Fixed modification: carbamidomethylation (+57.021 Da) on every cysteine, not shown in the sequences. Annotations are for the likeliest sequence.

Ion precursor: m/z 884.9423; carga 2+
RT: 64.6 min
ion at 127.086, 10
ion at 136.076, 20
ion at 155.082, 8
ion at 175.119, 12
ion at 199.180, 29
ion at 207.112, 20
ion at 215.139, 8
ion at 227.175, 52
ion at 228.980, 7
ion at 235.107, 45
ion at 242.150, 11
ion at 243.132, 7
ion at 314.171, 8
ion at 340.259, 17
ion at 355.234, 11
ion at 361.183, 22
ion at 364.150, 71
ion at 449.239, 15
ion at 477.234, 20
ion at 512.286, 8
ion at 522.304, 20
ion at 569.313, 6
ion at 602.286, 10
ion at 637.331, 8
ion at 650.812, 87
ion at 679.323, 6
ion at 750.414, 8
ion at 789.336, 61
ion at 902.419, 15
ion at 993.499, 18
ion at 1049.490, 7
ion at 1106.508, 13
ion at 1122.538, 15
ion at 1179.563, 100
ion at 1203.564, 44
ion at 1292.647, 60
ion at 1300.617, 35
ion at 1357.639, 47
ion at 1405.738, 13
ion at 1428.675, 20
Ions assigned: 175.119 y1 +R | 522.304 y4 +AIY | 637.331 y5 +D | 750.414 y6 +L | 993.499 y8 +NE | 1122.538 y9 +E | 1179.563 y10 +G | 1292.647 y11 +I | 1405.738 y12 +I | 235.107 b2 +YA | 364.150 b3 +E | 477.234 b4 +I | 207.112 a2 | 449.239 a4 | 199.180 int. II-28 | 215.139 int. EI-28 | 227.175 int. II | 243.132 int. EI | 314.171 int. AEI | 136.076 imm Y
Likeliest peptide: YAEIIGENELDAIYR - 0.99
Mods: none | Formula: C79H121N19O27 | Calculated mass: 1767.8679 Da | Precursor error: +1.2 ppm | Matched intensity: 55% | Measured neutral mass: 1767.870 Da | Order taken from the database: Y1-A2, N8-E9, A12-Y14

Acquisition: The protease used was trypsin. Peptides were fragmented with HCD and the spectra were recorded on Orbitrap Exploris 480.